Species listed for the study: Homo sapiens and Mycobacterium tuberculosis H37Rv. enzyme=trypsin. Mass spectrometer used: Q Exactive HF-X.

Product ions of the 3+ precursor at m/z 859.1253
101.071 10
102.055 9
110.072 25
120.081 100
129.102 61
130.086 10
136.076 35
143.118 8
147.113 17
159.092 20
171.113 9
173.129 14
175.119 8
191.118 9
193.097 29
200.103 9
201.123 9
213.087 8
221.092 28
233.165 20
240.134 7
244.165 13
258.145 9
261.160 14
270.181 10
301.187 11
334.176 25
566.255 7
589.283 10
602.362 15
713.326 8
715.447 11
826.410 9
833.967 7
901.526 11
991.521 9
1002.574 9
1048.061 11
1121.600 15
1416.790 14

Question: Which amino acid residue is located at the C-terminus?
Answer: Lysine, written K.

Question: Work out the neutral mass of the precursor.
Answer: The expression (m/z − 1.00728) × 3 evaluates to 2574.354 Da.

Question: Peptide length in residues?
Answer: Residues: 22.

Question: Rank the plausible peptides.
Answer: GYIFIDEAHITEALTWLAQKQK (prob. 0.99)

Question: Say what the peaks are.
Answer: 147.113 y1, 602.362 y5, 715.447 y6, 901.526 y7, 1002.574 y8, 1416.790 y12, 833.967 y14^2, 991.521 y17^2, 1048.061 y18^2, 1121.600 y19^2, 221.092 b2, 334.176 b3, 129.102 y1-H2O, 130.086 y1-NH3, 258.145 y2-NH3, 193.097 a2, 200.103 int(AQ), 233.165 int(IF-CO), 261.160 int(IF), 101.071 immonium Q, 102.055 immonium E, 110.072 immonium H, 120.081 immonium F, 136.076 immonium Y, 159.092 immonium W

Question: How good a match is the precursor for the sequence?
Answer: Referenced to the computed m/z of 859.1234, the error is +2.3 ppm.